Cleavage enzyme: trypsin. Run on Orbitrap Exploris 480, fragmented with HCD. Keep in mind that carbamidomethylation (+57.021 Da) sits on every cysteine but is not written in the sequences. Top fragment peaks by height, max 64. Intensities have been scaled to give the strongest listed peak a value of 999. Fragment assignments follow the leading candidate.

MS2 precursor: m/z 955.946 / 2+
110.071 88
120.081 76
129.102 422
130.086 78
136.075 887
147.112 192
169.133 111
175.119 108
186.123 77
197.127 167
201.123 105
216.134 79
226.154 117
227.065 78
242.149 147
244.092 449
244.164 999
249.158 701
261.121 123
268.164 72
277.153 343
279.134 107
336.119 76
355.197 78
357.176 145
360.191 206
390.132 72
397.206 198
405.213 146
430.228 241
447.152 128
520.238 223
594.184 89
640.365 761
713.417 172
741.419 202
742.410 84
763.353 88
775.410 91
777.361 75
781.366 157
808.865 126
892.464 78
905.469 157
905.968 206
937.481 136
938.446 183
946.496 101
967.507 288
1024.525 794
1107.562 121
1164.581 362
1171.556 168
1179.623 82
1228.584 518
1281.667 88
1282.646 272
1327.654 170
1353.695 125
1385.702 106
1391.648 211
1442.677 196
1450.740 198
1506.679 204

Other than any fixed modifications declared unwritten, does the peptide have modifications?
Yep: oxidation on M7.

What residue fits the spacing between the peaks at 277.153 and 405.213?
gap=128.060; residue=glutamine (Q); residue mass=128.059

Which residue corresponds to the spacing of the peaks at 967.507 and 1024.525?
The match is glycine (G): gap 57.018, residue mass 57.021.

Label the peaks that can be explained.
147.112	y1
244.164	y2
430.228	y4
640.365	y6
741.419	y7
967.507	y9
1024.525	y10
1171.556	y11
1228.584	y12
1391.648	y13
1506.679	y14
277.153	b2
405.213	b3
520.238	b4
129.102	y1-H2O
130.086	y1-NH3
226.154	y2-H2O
355.197	y3-H2O
1107.562	y11-CH4SO
1164.581	y12-CH4SO
1327.654	y13-CH4SO
1442.677	y14-CH4SO
808.865	y15-H2O++
249.158	a2
242.149	int(LQ)
244.092	int(QD)
268.164	int(PLG)
336.119	int(DYG)
357.176	int(LQD)
397.206	int(PLGE)
136.075	immonium Y

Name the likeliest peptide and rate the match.
1. YLQDYGM[Oxidation]GPETPLGEPK | 99%